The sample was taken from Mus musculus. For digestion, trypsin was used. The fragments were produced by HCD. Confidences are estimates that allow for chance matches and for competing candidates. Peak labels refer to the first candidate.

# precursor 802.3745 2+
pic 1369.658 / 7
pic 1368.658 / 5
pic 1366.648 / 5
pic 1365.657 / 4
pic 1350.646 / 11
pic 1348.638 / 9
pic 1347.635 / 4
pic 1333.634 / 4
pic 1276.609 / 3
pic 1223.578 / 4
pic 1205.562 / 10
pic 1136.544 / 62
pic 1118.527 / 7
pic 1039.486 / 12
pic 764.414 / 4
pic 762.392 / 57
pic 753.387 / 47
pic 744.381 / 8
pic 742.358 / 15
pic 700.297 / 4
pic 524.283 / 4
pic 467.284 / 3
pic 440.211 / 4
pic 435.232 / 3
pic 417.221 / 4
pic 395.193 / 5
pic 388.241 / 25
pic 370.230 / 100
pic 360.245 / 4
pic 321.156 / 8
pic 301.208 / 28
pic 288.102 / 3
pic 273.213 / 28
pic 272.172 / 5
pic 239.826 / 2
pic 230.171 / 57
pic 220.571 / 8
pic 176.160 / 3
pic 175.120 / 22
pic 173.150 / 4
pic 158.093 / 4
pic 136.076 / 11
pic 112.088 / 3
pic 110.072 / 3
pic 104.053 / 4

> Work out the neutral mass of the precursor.
The calculation (m/z − 1.00728) × 2 returns 1602.734 Da.

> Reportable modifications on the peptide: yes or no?
Reportable modification: yes; a TMT 6/10/11-plex tag on the N-terminus and phosphorylation on S2.

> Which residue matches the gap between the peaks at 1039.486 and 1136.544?
A gap of 97.058 fits proline (P), residue mass 97.053.

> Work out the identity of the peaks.
y1 (175.120) | y4 (524.283) | y6 (742.358) | y9 (1039.486) | y10 (1136.544) | b1 (301.208) | y1-17 (158.093) | y2-17 (321.156) | y10-18 (1118.527) | y11-98 (1205.562) | b2-98 (370.230) | b3-98 (467.284) | b6-98 (764.414) | a1 (273.213) | a2 (440.211) | parent-98^2+ (753.387) | internal PPAE (395.193) | immonium M (104.053) | immonium R-17 (112.088) | immonium Y (136.076) | cleaved tag (230.171)

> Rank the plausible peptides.
[TMT6plex]-AS[Phospho]PPAESMSVYR
Assignment confidence: firm
Next best: n/a

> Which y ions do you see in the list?
y1, y4, y6, y9 and y10.

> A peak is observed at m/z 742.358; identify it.
m/z 742.358 = y6; the last 6 residues (SMSVYR), charge 1+.

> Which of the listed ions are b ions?
b1.